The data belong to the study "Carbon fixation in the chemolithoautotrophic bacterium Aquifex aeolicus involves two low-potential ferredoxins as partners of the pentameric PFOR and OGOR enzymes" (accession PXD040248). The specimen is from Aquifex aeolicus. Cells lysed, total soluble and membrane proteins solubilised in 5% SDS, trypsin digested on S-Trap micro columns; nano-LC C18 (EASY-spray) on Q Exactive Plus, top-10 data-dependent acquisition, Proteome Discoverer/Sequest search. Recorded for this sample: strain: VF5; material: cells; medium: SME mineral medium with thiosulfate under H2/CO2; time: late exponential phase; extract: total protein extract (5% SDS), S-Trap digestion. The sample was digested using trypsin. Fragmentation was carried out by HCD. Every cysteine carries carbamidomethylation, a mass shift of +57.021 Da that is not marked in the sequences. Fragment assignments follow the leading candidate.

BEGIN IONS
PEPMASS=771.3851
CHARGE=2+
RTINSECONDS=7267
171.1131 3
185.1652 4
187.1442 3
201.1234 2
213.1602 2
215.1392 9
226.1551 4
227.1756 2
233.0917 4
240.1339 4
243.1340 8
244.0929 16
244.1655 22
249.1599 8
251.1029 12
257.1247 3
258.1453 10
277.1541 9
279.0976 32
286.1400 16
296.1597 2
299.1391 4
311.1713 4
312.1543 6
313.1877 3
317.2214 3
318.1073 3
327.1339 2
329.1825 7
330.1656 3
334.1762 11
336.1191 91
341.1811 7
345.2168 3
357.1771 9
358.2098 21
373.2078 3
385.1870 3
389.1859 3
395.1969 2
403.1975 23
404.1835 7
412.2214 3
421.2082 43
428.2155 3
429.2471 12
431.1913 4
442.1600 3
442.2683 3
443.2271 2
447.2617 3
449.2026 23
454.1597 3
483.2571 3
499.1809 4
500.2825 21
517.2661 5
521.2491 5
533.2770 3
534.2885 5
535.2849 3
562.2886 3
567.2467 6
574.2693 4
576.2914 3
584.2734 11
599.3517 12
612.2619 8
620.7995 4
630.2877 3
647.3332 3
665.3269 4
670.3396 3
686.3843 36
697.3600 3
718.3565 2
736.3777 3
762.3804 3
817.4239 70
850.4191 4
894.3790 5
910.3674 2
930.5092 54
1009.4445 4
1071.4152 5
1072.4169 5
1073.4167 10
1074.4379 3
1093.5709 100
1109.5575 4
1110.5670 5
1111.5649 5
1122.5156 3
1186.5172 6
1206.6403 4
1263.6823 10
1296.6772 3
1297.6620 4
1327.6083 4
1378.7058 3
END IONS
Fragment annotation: 244.1655 y2 +PK, 358.2098 y3 +N, 429.2471 y4 +A, 500.2825 y5 +A, 599.3517 y6 +V, 686.3843 y7 +S, 817.4239 y8 +M, 930.5092 y9 +I, 1093.5709 y10 +Y, 1263.6823 y12 +GI, 1378.7058 y13 +D, 279.0976 b2 +YD, 336.1191 b3 +G, 449.2026 b4 +I, 612.2619 b5 +Y, 226.1551 y2-H2O, 341.1811 y3-NH3, 412.2214 y4-NH3, 483.2571 y5-NH3, 318.1073 b3-H2O, 431.1913 b4-H2O, 251.1029 a2, 421.2082 a4, 584.2734 a5, 762.3804 parent-H2O(2+), 171.1131 internal GI, 240.1339 internal SVA-H2O, 249.1599 internal IY-CO, 257.1247 internal AAN, 258.1453 internal SVA, 277.1541 internal IY, 286.1400 internal DGI, 329.1825 internal SVAA, 334.1762 internal GIY, 389.1859 internal MSVA, 447.2617 internal GIYI
Best hit: YDGIYIMSVAANPK
Reliability: 99%
Modifications: none | Elemental formula: C70H108N16O21S | Calculated mass: 1540.7596 Da | Precursor mass error: -2.5 ppm | Share of listed intensity explained: 71% | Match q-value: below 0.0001 | Source protein: Cytochrome c (cyc, O66458) | Protein positions: 78-91 | Protein's organism: Aquifex aeolicus | Measured neutral mass: 1540.756 Da